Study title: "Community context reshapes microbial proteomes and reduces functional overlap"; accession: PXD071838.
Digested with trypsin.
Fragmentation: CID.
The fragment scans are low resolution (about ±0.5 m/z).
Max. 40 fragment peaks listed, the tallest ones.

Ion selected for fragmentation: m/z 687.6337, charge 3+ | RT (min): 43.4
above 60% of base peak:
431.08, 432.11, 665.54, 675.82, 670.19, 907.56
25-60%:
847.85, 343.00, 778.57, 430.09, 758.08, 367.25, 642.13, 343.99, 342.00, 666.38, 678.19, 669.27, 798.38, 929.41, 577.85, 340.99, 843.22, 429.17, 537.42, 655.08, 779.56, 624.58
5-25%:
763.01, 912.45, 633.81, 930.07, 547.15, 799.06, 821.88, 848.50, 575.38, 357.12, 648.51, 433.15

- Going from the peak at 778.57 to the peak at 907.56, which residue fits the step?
  Between the peaks lies a gap of 128.99, matching glutamate (E), for which the residue mass is 129.04.

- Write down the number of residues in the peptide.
  Residue count: 18.

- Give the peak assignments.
  367.25 → y(3) +YGK
537.42 → y(5) +AV
665.54 → y(6) +Q
778.57 → y(7) +I
907.56 → y(8) +E
575.38 → y(10)²⁺ +NQ
758.08 → y(13)²⁺ +M[Oxidation]AM[Oxidation]
821.88 → y(14)²⁺ +Q
912.45 → b(8)
577.85 → b(10)²⁺ +NQ
763.01 → b(13)²⁺ +EIQ
798.38 → b(14)²⁺ +A
847.85 → b(15)²⁺ +V
929.41 → b(16)²⁺ +Y
666.38 → y(6)+i
779.56 → y(7)+i

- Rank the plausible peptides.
  - DTDSQM[Oxidation]AM[Oxidation]NQEIQAVYGK, probability 0.99